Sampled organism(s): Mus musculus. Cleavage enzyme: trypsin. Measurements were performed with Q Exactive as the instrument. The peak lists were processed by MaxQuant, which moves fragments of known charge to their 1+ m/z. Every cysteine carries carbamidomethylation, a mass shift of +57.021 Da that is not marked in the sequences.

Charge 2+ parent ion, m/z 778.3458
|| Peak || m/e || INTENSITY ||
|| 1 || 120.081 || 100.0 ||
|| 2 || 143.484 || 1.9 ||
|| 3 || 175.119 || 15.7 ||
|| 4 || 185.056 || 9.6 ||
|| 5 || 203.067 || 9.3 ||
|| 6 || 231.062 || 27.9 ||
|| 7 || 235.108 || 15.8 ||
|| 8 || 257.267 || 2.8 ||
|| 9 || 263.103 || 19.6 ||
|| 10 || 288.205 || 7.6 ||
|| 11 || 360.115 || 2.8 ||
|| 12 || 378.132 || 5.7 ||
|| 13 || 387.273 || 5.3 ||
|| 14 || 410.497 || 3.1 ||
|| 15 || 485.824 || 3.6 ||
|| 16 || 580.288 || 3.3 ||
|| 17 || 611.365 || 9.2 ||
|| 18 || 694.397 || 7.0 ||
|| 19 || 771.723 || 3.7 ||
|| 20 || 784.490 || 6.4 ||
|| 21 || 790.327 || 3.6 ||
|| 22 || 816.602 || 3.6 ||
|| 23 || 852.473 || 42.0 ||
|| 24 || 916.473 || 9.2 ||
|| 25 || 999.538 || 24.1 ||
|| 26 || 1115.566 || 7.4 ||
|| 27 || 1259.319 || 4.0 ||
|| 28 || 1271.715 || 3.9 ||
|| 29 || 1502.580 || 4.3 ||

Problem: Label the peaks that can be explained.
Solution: 175.119 (y1); 288.205 (y2); 387.273 (y3); 611.365 (y5); 916.473 (y8); 231.062 (b2); 378.132 (b3); 694.397 (y6-64); 852.473 (y8-64); 999.538 (y9-64); 360.115 (b3-18); 203.067 (a2); 235.108 (internal DF-28); 263.103 (internal DF); 120.081 (F immonium)

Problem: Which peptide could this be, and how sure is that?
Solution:
  DDFDFGTM(ox)SHVIR - 99%